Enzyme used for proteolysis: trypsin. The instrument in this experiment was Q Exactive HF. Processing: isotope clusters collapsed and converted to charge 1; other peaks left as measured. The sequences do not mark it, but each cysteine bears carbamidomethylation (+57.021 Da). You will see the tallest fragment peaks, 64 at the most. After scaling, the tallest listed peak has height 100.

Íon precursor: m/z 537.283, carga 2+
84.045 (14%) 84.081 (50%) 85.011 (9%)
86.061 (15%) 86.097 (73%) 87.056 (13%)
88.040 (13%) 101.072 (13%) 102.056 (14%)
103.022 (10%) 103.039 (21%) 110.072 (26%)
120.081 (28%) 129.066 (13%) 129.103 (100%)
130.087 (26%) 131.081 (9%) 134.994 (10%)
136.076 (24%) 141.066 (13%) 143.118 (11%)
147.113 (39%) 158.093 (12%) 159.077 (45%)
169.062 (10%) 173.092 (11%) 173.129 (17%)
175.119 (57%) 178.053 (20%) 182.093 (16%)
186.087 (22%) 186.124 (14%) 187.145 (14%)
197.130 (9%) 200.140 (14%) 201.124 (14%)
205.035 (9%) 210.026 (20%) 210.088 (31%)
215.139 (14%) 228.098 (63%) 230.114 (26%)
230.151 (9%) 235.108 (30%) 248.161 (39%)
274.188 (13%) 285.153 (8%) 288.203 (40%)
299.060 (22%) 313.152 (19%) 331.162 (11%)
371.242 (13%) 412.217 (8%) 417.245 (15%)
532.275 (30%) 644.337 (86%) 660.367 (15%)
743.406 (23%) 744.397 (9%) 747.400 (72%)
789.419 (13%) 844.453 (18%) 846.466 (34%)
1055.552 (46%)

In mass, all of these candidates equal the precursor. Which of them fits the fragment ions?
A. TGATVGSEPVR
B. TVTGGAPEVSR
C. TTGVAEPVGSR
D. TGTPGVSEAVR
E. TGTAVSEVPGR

TGATVGSEPVR (A).

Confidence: 99%
Assignments: imm(E-H2O) at 84.045, imm(E) at 102.056, a2+ at 131.081, b2-H2O+ at 141.066, y1-NH3+ at 158.093, b2+ at 159.077, y1+ at 175.119, b3+ at 230.114, y2+ at 274.188, y5-H2O++ at 285.153, b4-H2O+ at 313.152, b4+ at 331.162, y3+ at 371.242, b5-H2O+ at 412.217, y6+ at 644.337, y7+ at 743.406, y8+ at 844.453